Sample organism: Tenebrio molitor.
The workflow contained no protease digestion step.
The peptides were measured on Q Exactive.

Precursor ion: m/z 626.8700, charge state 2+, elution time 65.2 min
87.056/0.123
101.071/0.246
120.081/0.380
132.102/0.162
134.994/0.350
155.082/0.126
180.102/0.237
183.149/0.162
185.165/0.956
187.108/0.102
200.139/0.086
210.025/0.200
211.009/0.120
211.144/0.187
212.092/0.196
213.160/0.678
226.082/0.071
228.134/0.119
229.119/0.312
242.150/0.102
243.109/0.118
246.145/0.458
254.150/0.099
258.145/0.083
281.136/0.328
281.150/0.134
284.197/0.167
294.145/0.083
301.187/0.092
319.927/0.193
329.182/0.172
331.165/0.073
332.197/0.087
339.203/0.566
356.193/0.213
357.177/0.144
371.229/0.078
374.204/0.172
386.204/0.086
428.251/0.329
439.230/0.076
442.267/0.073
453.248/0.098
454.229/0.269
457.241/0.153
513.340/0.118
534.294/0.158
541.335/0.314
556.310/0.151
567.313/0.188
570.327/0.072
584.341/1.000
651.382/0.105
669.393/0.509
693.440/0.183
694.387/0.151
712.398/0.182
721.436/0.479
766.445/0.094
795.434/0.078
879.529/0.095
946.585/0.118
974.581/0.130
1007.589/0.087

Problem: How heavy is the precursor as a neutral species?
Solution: That works out to 1251.725 Da: (m/z − 1.00728) × 2.

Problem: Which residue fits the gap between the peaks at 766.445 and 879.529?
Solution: gap=113.084; residue=leucine or isoleucine (L/I); residue mass=113.084

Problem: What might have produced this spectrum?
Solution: {"VIASGIQPLQNL": "very strong, 99%"}

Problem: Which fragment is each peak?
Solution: y5+ at 584.34; a2+ at 185.17; b2+ at 213.16; internal IQP at 339.20; b7+ at 669.39; y2+ at 246.15; b5+ at 428.25; b6+ at 541.34; y2-NH3+ at 229.12; immonium Q at 101.07; y3-H2O+ at 356.19; y5-NH3+ at 567.31; internal PL at 211.14; y6+ at 712.40; y3+ at 374.20; internal IASG at 329.18; b3+ at 284.20; y1+ at 132.10; internal PL-CO at 183.15; y3-NH3+ at 357.18; immonium N at 87.06; y2-H2O+ at 228.13; a6+ at 513.34; internal QN at 243.11; b7-H2O+ at 651.38; internal IQ at 242.15; internal PLQN at 453.25; b9+ at 879.53; b8+ at 766.45; b10+ at 1007.59; internal SGIQ at 386.20; internal SGI at 258.15; b4+ at 371.23

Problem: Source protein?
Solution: Glutathione S-transferase zeta (GSTz1, A0A077D0C7), residues 106 to 117.

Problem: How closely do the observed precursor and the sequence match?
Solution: The calculated m/z equals 626.8666; accordingly, the error equals +5.4 ppm.

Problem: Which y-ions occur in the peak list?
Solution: y1, y2, y3, y5 and y6.

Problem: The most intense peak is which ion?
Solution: m/z 584.341 = y5+; the last 5 residues (PLQNL), charge 1+.